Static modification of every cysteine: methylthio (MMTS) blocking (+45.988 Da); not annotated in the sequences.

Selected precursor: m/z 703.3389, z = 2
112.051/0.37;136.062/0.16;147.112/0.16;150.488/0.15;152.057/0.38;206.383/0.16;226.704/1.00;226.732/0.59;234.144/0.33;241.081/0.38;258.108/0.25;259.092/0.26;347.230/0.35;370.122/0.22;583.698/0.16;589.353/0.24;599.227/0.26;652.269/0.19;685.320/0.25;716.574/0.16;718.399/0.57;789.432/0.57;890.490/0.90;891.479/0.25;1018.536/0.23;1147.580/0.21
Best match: EEEQTAEEILSK
How sure: confident
Runners-up: none close
Mass error: +0.9 ppm
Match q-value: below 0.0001
Protein's organism: Homo sapiens
Neutral mass: 1404.663 Da
Stretches of unproven order: E8-I9
Identified fragments:
  147.112 y1
  234.144 y2
  241.081 b2-H2O
  258.108 internal EQ
  259.092 b2
  347.230 y3
  370.122 b3-H2O
  589.353 y5
  599.227 b5-H2O
  718.399 y6
  789.432 y7
  890.490 y8
  1018.536 y9
  1147.580 y10

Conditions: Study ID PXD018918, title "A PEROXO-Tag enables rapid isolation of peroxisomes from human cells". The material is from Homo sapiens. Sample details: strain: HEK293T; material: whole-cell lysate; extract: none (whole-cell digest); pool: Control-PEROXO and HA-PEROXO cells combined, high pH fractionated. Proteins were cut into peptides with trypsin. The data come from Q Exactive HF-X.